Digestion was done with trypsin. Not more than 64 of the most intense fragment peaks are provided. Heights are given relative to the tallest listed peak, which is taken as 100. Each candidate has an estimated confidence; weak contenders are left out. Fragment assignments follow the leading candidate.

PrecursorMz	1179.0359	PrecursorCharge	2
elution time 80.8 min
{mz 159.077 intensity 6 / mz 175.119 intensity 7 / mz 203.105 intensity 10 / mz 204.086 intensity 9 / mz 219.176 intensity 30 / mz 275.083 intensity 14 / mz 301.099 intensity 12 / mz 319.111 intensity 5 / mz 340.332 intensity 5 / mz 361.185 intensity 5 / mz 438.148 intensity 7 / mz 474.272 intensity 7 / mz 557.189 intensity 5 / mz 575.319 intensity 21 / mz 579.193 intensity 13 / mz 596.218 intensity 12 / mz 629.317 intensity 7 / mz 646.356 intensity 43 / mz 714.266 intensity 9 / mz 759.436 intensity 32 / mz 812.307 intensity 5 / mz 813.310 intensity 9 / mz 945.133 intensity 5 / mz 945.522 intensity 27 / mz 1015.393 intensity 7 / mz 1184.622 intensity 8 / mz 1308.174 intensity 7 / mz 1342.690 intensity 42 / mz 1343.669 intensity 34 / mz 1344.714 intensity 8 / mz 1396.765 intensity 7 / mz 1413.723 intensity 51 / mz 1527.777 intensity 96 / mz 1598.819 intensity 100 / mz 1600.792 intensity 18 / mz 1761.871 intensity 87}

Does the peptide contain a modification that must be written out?
Yes. To be listed: carbamidomethylation on C3 and carbamidomethylation on E18.

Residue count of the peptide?
Residue count: 19.

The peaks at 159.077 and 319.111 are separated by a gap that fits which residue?
Measured gap 160.034 versus residue mass 160.031: a match to cysteine (C) with carbamidomethylation.

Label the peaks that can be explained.
y1 175.119, y2 361.185, y3 474.272, y4 575.319, y5 646.356, y6 759.436, y7 945.522, y10 1342.690, y11 1413.723, y12 1527.777, y13 1598.819, y14 1761.871, b2 159.077, b3 319.111, b5 596.218, b9 1015.393, b3-H2O 301.099, b5-NH3 579.193, b7-H2O 812.307, int. C(+57.02)N 275.083, int. C(+57.02)NY 438.148

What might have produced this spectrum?
  GTC(+57.02)NYYANAYSFWLATIE(+57.02)R | 90%

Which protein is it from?
Collagen alpha-1(IV) chain (COL4A1, P02462), residues 1620 to 1638.

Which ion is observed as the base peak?
The signal at m/z 1598.819 is annotated y13: the last 13 residues (ANAYSFWLATIER), charge 1+.